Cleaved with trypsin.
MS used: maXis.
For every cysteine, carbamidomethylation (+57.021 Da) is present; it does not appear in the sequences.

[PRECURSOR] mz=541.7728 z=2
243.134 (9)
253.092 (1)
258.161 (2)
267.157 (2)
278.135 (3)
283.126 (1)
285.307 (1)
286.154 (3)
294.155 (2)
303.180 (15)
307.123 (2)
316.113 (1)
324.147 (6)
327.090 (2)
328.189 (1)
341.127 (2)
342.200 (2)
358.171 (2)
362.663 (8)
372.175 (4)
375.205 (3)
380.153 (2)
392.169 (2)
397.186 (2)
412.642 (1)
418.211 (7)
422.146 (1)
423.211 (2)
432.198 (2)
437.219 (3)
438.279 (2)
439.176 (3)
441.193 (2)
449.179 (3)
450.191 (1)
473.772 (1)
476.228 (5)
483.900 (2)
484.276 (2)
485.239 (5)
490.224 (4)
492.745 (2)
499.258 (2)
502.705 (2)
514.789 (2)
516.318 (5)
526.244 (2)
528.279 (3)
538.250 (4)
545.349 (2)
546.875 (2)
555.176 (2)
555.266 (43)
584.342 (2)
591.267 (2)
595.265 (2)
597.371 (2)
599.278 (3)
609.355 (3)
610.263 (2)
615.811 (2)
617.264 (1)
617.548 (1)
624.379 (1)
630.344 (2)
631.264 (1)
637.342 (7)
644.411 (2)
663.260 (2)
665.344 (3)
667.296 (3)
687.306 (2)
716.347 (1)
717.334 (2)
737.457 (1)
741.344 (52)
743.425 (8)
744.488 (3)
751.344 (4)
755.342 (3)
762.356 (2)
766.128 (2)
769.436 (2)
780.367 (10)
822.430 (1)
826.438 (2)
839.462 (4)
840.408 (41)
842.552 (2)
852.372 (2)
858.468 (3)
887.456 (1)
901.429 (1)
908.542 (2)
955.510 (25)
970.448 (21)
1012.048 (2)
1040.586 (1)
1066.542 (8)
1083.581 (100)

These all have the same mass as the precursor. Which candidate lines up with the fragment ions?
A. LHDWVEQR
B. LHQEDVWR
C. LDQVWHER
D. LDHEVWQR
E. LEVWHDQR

E
The matched b and y ions number 3 for A, 1 for B, 1 for C, 3 for D and 12 for E.

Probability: 99%
Peak assignments:
741.344  y5
555.266  y4
840.408  y6
303.180  y2
780.367  b6
243.134  b2
362.663  y5-NH3^2
637.342  a5
418.211  y3
476.228  y7-H2O^2
485.239  y7^2
665.344  b5
439.176  internal WHD
528.279  b4
278.135  y4^2
286.154  y2-NH3
423.211  internal VWH
762.356  b6-H2O
342.200  b3